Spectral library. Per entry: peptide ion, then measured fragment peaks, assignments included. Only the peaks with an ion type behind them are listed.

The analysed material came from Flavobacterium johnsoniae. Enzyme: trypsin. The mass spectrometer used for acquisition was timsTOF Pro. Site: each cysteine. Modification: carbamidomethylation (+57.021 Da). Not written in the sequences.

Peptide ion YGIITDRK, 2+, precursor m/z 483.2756
[
221.092 Th, 94 b2
303.217 Th, 51 y2
373.230 Th, 15 y6^2+
418.235 Th, 140 y3
501.277 Th, 68 y4-H2O
519.287 Th, 609 y4
632.371 Th, 999 y5
745.464 Th, 180 y6
802.483 Th, 750 y7
]
Conf.: very strong, 99%

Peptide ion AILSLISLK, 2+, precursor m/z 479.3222
[
347.229 Th, 40 y3
401.242 Th, 42 internal SLIS
443.802 Th, 336 y8^2+
460.313 Th, 62 y4
573.395 Th, 121 y5
642.422 Th, 16 y6-H2O
660.428 Th, 581 y6
773.515 Th, 999 y7
868.587 Th, 12 y8-H2O
]
Conf.: very strong, 99%

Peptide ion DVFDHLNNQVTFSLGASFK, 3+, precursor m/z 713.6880
[
381.211 Th, 92 y3
478.219 Th, 68 b8^2+
509.272 Th, 444 y5
542.249 Th, 474 b9^2+
614.252 Th, 89 b5
622.357 Th, 357 y6
633.794 Th, 291 b11-NH3^2+
709.388 Th, 909 y7
841.376 Th, 209 b7
856.453 Th, 647 y8
955.412 Th, 362 b8
957.500 Th, 999 y9
1056.571 Th, 112 y10
1083.501 Th, 397 b9
1165.528 Th, 110 b10-NH3
1182.552 Th, 166 b10
1265.593 Th, 58 b11-H2O
1283.588 Th, 121 b11
1906.931 Th, 60 y17-H2O
1924.959 Th, 362 y17
]
Conf.: very strong, 99%